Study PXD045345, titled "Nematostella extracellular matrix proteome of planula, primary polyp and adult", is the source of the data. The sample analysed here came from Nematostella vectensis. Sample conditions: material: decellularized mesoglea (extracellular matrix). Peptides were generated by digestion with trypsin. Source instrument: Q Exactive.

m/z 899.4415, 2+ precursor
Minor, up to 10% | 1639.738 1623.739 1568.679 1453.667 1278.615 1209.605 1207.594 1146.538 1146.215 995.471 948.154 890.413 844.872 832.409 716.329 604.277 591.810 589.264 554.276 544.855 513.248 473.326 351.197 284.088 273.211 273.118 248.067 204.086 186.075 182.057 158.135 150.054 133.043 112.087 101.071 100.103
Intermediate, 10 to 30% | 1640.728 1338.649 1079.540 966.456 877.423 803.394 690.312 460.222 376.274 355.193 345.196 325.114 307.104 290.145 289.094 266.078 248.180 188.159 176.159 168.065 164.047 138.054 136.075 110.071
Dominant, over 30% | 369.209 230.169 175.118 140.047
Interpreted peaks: imm. Q (101.07), imm. R-NH3 (112.09), imm. Y (136.08), y1 (175.12), whole tag (230.17), y2-NH3 (273.12), y2 (290.15), b1 (345.20), b2 (460.22), b3 (589.26), b4 (690.31), b5 (803.39), y7 (832.41), b6 (966.46), y8 (995.47), b7 (1079.54), b8 (1207.59), y10 (1209.61), y11 (1338.65), y12 (1453.67), b12 (1623.74)
Best candidate: [TMT6plex]-DDETLYLQATEDR (99%)
Mods: a TMT 6/10/11-plex tag on the N-terminus; Elemental formula: C73[13C]4H121N18[15N]O30; Calculated mass: 1796.8631 Da; Precursor mass error: +3.0 ppm; Explained intensity: 41%; Species: Nematostella vectensis; Measured neutral mass: 1796.868 Da